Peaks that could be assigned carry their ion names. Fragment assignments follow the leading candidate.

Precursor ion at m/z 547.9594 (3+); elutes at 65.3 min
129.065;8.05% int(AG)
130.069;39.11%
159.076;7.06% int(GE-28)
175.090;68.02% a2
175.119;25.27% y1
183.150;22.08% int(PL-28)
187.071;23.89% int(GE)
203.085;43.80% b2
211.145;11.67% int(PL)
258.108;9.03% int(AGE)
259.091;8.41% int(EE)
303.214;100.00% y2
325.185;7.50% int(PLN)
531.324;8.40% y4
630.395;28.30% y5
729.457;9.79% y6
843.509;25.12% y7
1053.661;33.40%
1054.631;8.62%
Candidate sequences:
* MAAGEEPLNVVIDKR, 99%
PTMs: none
Molecular formula: C70H120N20O23S
Monoisotopic mass: 1640.8556 Da
Share of listed intensity explained: 83%
Bond coverage: 7 of 14

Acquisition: Source organism: Microbacterium sp. LEw-1055. Conditions of this sample: strain: Viu22. The proteins underwent trypsin digestion. Analysis was carried out on Q Exactive HF.